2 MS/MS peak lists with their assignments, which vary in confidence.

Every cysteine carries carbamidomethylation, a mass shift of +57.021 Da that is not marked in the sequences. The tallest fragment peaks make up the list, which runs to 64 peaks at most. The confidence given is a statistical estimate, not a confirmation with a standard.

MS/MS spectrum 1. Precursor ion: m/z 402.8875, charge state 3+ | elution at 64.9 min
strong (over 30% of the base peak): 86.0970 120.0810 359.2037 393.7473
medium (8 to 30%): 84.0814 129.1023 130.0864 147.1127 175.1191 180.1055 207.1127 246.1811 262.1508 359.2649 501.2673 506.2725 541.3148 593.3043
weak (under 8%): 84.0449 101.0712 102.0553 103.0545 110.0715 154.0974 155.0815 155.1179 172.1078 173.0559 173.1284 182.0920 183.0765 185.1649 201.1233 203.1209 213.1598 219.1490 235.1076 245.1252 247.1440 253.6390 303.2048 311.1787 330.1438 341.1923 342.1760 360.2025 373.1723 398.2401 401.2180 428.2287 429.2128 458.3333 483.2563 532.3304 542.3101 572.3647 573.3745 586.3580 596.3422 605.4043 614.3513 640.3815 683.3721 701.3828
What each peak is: immonium K-NH3 at 84.08; immonium L/I at 86.10; immonium F at 120.08; int DG at 173.06; int LS-CO at 173.13; y(1) at 175.12; y(3) 2+ at 180.11; int LS at 201.12; int SF-CO at 207.11; int SF at 235.11; y(2)-NH3 at 245.13; y(4) 2+ at 253.64; y(2) at 262.15; y(3)-H2O at 341.19; y(3)-NH3 at 342.18; y(3) at 359.20; int LSDG at 373.17; b(5)-H2O at 483.26; b(5) at 501.27; y(4) at 506.27; a(6) at 586.36; y(5) at 593.30; b(6)-H2O at 596.34; b(6) at 614.35; b(7)-H2O at 683.37; b(7) at 701.38
Proposed peptide: KLSDGLSFPSR (0.75)

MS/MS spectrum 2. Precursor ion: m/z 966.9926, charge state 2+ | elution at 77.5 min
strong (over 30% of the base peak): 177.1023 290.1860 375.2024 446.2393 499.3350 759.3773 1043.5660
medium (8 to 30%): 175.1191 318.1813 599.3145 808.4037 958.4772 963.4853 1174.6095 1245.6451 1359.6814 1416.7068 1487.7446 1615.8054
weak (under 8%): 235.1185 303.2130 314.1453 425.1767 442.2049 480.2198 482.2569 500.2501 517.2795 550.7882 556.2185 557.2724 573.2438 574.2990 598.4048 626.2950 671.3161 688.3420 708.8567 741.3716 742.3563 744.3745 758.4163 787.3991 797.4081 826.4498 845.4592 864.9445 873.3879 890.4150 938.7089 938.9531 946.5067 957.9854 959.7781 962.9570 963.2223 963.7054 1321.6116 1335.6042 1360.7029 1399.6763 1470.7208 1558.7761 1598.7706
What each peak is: none
Proposed peptide: not identified

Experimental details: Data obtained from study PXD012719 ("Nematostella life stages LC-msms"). Taxonomy: Nematostella vectensis. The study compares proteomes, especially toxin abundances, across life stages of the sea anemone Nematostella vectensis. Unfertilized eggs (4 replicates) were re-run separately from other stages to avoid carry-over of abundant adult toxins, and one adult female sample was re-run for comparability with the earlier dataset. The proteins had been digested by trypsin. These are HCD spectra acquired on Q Exactive.